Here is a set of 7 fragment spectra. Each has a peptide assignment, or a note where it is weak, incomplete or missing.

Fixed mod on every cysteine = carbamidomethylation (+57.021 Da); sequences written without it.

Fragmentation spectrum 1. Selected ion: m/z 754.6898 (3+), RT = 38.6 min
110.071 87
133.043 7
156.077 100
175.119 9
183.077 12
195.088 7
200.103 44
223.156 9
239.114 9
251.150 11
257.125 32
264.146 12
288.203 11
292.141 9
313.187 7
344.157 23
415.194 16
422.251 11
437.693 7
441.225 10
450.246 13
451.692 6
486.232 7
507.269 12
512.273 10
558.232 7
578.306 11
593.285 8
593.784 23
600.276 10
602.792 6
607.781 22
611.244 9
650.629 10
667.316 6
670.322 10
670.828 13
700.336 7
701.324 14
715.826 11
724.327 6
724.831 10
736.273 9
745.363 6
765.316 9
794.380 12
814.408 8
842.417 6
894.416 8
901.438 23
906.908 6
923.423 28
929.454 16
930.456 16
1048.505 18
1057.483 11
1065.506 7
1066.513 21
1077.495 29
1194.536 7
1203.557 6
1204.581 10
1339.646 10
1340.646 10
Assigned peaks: 156.08 y1 +H, 257.13 y2 +T, 344.16 y3 +S, 415.19 y4 +A, 486.23 y5 +A, 600.28 y6 +N, 701.32 y7 +T, 814.41 y8 +L, 901.44 y9 +S, 1048.51 y10 +F, 593.29 y11(2+) +H, 1339.65 y13 +PG, 670.32 y13(2+), 906.91 y18(2+), 650.63 y19(3+) +H, 200.10 b2 +AQ, 313.19 b3 +L, 450.25 b4 +H, 507.27 b5 +G, 578.31 b6 +A, 794.38 b8 +SE, 923.42 b9 +E, 1077.50 b11 +PG, 607.78 b12(2+) +H, 724.83 b14(2+) +FS, 239.11 y2-H2O, 183.08 b2-NH3, 715.83 b14-H2O(2+), 422.25 a4, 195.09 int HG, 223.16 int LH-CO, 251.15 int LH, 292.14 int PGH, 110.07 imm H, 670.83 y13(2+) iso1, 1340.65 y13 iso1
Best hit: AQLHGASEEPGHFSLTNAASTH
Probability correct: 0.99
Could also be: none in contention
Modifications: none | Protein match: Basement membrane-specific heparan sulfate proteoglycan core protein (HSPG2, P98160)

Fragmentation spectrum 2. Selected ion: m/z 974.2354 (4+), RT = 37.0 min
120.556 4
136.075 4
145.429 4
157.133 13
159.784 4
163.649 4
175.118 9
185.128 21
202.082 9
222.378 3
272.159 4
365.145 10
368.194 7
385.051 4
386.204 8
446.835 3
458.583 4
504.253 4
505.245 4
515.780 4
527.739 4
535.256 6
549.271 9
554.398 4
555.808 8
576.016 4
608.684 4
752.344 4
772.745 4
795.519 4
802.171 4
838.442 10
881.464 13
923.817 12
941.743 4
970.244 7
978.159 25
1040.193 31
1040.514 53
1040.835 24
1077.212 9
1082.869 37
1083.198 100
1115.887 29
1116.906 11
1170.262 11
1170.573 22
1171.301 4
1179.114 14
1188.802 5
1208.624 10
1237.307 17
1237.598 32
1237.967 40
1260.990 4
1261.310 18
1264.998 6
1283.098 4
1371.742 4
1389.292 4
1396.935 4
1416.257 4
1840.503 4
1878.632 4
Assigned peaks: 175.12 y1 +R, 185.13 b2 +IA, 272.16 b3 +S, 386.20 b4 +N, 549.27 b5 +Y, 368.19 b4-H2O, 157.13 a2, 136.08 imm Y
Best hit: IASNYVQWYQQRPGSAPTTVIYEDNQRPSGVPDR via the M+1 peak
Probability correct: 0.55
Could also be: none in contention

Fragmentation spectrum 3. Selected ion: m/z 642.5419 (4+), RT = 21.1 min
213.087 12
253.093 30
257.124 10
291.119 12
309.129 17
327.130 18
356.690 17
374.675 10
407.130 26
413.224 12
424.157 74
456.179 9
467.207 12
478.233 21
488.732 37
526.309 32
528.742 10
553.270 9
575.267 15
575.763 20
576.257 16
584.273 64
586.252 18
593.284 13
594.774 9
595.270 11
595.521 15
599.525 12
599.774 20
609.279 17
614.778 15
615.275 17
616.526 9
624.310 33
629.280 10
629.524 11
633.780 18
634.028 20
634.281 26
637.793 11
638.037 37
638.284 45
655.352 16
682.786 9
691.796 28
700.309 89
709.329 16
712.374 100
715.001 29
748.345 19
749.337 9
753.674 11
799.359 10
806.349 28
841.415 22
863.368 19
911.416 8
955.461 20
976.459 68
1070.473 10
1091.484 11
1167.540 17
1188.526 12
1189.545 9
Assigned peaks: 257.12 y2 +HT, 413.22 y3 +R, 526.31 y4 +L, 655.35 y5 +E, 712.37 y6 +G, 356.69 y6(2+), 841.42 y7 +E, 955.46 y8 +N, 478.23 y8(2+), 1167.54 y10 +PD, 584.27 y10(2+), 715.00 y19(3+), 599.53 y21(4+) +HD, 309.13 b3 +NGH, 424.16 b4 +D, 528.74 b10(2+), 586.25 b11(2+) +D, 700.31 b13(2+) +LD, 467.21 b13(3+), 806.35 b15(2+) +PD, 863.37 b16(2+) +N, 575.27 y10-H2O(2+), 575.76 y10-NH3(2+), 291.12 b3-H2O, 407.13 b4-NH3, 634.28 b12-NH3(2+), 691.80 b13-NH3(2+), 637.79 precursor-H2O(4+), 638.04 precursor-NH3(4+), 213.09 int DP, 253.09 int HD, 327.13 int PDN, 599.77 y21(4+) iso1, 638.28 precursor-NH3(4+) iso1
Best hit: NGHDPGRGHQDLDPDNEGELRHT via the M+1 peak
Probability correct: 0.90
Could also be: none in contention
Modifications: none | Protein match: Zinc transporter ZIP10 (SLC39A10, Q9ULF5)

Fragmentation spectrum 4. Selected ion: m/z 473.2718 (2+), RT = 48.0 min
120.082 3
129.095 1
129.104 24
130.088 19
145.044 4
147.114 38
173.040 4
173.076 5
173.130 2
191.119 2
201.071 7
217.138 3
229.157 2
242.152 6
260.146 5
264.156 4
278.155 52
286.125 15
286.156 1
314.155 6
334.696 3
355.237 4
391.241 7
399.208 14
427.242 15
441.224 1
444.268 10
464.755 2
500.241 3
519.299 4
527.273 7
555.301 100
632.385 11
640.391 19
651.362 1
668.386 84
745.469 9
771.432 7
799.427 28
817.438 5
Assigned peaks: 147.11 y1 +K, 278.16 y2 +M, 391.24 y3 +I, 519.30 y4 +Q, 632.39 y5 +I, 745.47 y6 +I, 129.10 y1-H2O, 130.09 y1-NH3, 260.15 y2-H2O, 242.15 int IQ, 355.24 int IIQ
Best hit: EAIIQIMK
Probability correct: 0.90
Could also be: none in contention
Modifications: none | Protein match: Cullin-5 (CUL5, Q93034)

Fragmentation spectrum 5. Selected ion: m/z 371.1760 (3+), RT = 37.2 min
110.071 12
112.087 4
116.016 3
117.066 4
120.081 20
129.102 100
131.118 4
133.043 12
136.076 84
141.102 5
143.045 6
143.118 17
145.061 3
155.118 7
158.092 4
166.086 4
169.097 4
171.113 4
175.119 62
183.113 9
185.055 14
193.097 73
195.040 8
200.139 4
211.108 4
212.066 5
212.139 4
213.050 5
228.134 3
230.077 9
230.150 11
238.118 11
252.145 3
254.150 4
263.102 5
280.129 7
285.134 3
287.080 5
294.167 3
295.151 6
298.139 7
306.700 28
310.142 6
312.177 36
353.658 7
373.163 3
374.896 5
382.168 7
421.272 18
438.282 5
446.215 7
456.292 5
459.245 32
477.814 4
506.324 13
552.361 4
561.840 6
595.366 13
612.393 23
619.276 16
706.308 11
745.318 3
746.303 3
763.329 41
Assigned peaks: 175.12 y1 +R, 312.18 y2 +H, 459.25 y3 +F, 619.28 y4 +C, 310.14 y4(2+), 706.31 y5 +S, 353.66 y5(2+), 763.33 y6 +G, 382.17 y6(2+), 446.22 y7(2+) +K, 158.09 y1-NH3, 294.17 y2-H2O, 295.15 y2-NH3, 745.32 y6-H2O, 746.30 y6-NH3, 373.16 y6-H2O(2+), 238.12 b5-H2O(2+), 193.10 a2, 117.07 int GS-CO, 145.06 int GS, 285.13 int FH, 110.07 imm H, 112.09 imm R-NH3, 120.08 imm F, 133.04 imm C(cam), 136.08 imm Y
Best hit: GYKGSCFHR
Probability correct: 0.99
Could also be: none in contention
Modifications: only the fixed ones | Protein match: Peptidyl-prolyl cis-trans isomerase A (PPIA, P62937)

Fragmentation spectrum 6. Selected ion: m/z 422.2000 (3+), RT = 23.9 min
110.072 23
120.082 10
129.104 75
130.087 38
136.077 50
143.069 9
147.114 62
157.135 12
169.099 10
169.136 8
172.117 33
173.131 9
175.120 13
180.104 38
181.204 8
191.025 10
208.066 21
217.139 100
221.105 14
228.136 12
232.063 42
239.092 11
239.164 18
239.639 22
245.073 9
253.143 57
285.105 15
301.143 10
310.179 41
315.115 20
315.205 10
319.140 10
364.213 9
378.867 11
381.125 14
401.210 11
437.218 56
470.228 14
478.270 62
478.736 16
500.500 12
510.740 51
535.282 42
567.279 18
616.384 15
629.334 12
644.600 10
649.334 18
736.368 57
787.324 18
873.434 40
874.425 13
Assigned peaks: 147.11 y1 +K, 310.18 y2 +Y, 478.27 y4 +PA, 239.64 y4(2+), 649.33 y6 +GN, 736.37 y7 +S, 873.43 y8 +H, 437.22 y8(2+), 510.74 y9(2+) +M(ox), 567.28 y10(2+) +I, 787.32 b7, 129.10 y1-H2O, 130.09 y1-NH3, 478.74 y9-CH4SO(2+), 535.28 y10-CH4SO(2+), 217.14 a2, 169.10 int PA, 285.11 int M(ox)H, 110.07 imm H, 136.08 imm Y
Best hit: MIM(ox)HSGNPAYK
Probability correct: 0.90
Could also be: none in contention
Modifications: oxidation on M3 | Protein match: Zinc finger protein 669 (ZNF669, Q96BR6)

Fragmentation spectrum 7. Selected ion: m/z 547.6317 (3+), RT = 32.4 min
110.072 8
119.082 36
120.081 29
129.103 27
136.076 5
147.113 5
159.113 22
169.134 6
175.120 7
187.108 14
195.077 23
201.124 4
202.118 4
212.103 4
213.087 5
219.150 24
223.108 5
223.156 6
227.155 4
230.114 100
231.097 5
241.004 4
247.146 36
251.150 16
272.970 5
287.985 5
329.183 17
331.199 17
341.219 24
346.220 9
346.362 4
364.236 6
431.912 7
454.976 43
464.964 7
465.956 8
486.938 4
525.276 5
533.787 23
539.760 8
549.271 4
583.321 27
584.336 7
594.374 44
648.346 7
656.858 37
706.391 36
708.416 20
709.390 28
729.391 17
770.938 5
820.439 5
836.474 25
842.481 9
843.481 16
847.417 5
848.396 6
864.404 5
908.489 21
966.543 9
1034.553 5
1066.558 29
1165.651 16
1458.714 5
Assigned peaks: 147.11 y1 +K, 341.22 y3 +PP, 594.37 y5 +PR, 708.42 y6 +N, 836.47 y7 +Q, 1066.56 y9 +TE, 533.79 y9(2+), 583.32 y10(2+) +V, 656.86 y11(2+) +F, 706.39 y12(2+) +V, 230.11 b2 +TQ, 329.18 b3 +V, 129.10 y1-H2O, 525.28 y9-NH3(2+), 648.35 y11-NH3(2+), 212.10 b2-H2O, 213.09 b2-NH3, 202.12 a2, 201.12 int VT, 219.15 int VF-CO, 231.10 int TE, 247.15 int VF, 120.08 imm F
Best hit: TQVFVTEQNPRPPK
Probability correct: 0.99
Could also be: none in contention
Modifications: none | Protein match: Signal-regulatory protein delta (SIRPD, Q9H106)

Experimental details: Biological source: Homo sapiens. MS2 fragmentation method: HCD.